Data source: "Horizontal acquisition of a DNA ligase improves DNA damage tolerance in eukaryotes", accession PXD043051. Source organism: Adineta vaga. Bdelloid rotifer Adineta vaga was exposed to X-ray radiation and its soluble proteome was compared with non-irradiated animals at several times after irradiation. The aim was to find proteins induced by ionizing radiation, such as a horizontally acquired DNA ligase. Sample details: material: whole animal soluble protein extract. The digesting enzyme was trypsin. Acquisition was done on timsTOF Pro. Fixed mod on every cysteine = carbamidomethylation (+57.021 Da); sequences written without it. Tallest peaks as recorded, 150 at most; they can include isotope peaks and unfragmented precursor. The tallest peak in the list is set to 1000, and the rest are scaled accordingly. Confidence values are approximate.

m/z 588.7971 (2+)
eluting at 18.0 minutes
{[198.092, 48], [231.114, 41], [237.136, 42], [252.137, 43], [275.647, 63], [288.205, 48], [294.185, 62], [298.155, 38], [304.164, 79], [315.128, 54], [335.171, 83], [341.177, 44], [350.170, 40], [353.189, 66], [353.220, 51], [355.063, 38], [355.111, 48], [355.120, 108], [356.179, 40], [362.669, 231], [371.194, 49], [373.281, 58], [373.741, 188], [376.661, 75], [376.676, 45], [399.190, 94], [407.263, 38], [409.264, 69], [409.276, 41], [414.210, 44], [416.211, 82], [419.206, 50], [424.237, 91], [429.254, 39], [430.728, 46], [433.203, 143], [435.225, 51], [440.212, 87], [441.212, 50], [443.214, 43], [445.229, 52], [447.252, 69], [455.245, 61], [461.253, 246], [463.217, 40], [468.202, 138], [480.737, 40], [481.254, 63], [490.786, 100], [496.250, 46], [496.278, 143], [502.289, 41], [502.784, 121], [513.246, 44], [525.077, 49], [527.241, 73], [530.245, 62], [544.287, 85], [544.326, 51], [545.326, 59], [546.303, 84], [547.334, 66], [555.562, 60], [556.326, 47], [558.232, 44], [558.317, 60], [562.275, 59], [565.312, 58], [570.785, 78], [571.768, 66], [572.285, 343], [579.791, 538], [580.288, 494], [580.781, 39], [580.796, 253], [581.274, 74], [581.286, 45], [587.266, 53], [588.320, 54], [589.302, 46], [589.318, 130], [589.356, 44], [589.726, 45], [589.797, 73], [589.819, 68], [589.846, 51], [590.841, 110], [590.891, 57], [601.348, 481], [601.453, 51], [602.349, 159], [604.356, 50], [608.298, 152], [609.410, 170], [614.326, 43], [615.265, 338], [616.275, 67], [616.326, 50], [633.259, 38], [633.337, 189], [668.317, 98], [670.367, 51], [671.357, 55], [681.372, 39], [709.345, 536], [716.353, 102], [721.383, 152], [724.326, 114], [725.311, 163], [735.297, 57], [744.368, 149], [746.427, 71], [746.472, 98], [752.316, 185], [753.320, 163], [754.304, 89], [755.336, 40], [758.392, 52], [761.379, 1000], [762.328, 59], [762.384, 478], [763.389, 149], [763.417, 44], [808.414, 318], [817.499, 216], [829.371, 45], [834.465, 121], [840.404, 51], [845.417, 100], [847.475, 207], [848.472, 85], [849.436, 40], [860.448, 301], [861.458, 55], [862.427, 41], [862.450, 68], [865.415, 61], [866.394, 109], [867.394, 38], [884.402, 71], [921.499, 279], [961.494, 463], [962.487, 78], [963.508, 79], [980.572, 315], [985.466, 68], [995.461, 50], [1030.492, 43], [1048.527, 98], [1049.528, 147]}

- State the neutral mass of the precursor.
  It comes to 1175.580 Da, via (m/z − 1.00728) × 2.

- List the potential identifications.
  QSTVCGHLFK, confident

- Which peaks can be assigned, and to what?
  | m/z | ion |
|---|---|
| 294.185 | y2 |
| 355.120 | int. CGH |
| 376.661 | b7-H2O++ |
| 399.190 | b4-NH3 |
| 407.263 | y3 |
| 416.211 | b4 |
| 430.728 | y7++ |
| 433.203 | b8-H2O++ |
| 455.245 | int. GHLF |
| 468.202 | int. CGHL |
| 481.254 | y8++ |
| 544.326 | y4 |
| 558.232 | b5-H2O |
| 579.791 | parent-H2O++ |
| 580.288 | parent-H2O++ isotope |
| 601.348 | y5 |
| 602.349 | y5 isotope |
| 615.265 | b6-H2O |
| 752.316 | b7-H2O |
| 753.320 | b7-H2O isotope |
| 761.379 | y6 |
| 762.384 | y6 isotope |
| 763.389 | y6 2nd isotope |
| 860.448 | y7 |
| 861.458 | y7 isotope |
| 866.394 | b8-NH3 |
| 867.394 | b8-NH3 isotope |
| 961.494 | y8 |
| 1030.492 | b9 |
| 1048.527 | y9 |

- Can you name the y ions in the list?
  y2, y3, y4, y5, y6, y7, y8 and y9.

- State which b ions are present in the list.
  b4 and b9.

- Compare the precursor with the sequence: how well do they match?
  Since the calculated m/z is 588.7951, the error works out to +3.3 ppm.

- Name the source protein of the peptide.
  E3 ubiquitin-protein ligase (IZO911_LOCUS42528, A0A815PU09, Adineta steineri), residues 139 to 148; it is shared, with other genes numbering 6.